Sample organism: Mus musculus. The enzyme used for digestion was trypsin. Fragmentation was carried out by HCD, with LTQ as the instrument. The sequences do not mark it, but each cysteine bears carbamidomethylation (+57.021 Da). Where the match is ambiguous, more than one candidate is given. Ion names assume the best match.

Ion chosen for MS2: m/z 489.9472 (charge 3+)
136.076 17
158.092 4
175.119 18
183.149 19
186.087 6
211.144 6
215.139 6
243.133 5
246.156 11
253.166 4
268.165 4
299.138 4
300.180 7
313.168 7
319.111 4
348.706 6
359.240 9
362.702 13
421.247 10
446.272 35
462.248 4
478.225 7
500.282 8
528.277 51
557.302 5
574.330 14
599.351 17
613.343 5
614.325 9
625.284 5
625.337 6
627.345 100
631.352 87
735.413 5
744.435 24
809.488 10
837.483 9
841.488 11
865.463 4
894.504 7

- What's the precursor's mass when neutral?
  Take the m/z, subtract 1.00728, multiply what remains by 3, and you get 1466.820 Da.

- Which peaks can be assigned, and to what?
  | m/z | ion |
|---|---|
| 175.12 | y1+ |
| 246.16 | y2+ |
| 359.24 | y3+ |
| 446.27 | y4+ |
| 574.33 | y5+ |
| 631.35 | y6+ |
| 744.44 | y7+ |
| 841.49 | y8+ |
| 421.25 | y8++ |
| 528.28 | b4+ |
| 627.35 | b5+ |
| 362.70 | b6++ |
| 837.48 | b7+ |
| 894.50 | b8+ |
| 158.09 | y1-NH3+ |
| 557.30 | y5-NH3+ |
| 613.34 | y6-H2O+ |
| 614.33 | y6-NH3+ |
| 253.17 | b2-NH3+ |
| 500.28 | a4+ |
| 599.35 | a5+ |
| 809.49 | a7+ |
| 183.15 | internal PL-CO |
| 186.09 | internal GQ |
| 211.14 | internal PL |
| 268.17 | internal PLG |

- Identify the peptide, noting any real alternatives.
  LREEVPLGQSIAR (firm)